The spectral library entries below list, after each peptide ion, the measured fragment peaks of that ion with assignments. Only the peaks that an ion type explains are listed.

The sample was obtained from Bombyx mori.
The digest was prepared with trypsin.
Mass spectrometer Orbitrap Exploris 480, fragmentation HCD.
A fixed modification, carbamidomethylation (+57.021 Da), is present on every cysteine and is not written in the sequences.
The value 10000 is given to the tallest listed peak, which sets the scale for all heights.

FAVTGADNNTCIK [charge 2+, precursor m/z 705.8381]
[147.113,1716] y1+
[159.077,677] internal-TG
[173.129,1100] internal-VT-CO
[191.118,5034] a2+
[201.124,1743] internal-VT
[216.098,482] internal-NT
[219.113,10000] b2+
[272.163,515] internal-AVT
[274.122,725] internal-CI
[318.182,961] b3+
[420.230,1334] y3+
[521.280,1071] y4+
[547.258,645] y10++
[635.321,681] y5+
[749.362,1755] y6+
[864.390,2405] y7+
[935.429,1561] y8+
[992.449,5986] y9+
[1075.487,623] y10-H2O+
[1076.481,650] y10-H2O+ isotope
[1093.498,7529] y10+
[1192.564,1355] y11+
Chance of being right: 0.99

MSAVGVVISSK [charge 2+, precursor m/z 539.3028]
[129.103,6671] y1-H2O+
[130.087,4606] y1-NH3+
[147.113,7665] y1+
[191.085,4332] a2+
[201.070,4326] b2-H2O+
[219.081,3230] b2+
[234.147,1189] y2+
[240.136,1318] internal-SAV-H2O
[256.166,3217] internal-VGV
[258.146,3972] internal-SAV
[272.107,8553] b3-H2O+
[290.118,3565] b3+
[321.178,5230] y3+
[434.262,3699] y4+
[530.300,1814] precursor-H2O++
[533.331,3270] y5+
[632.400,1199] y6+
[689.422,10000] y7+
[788.490,3786] y8+
[859.529,3227] y9+
[946.561,3665] y10+
Chance of being right: 0.99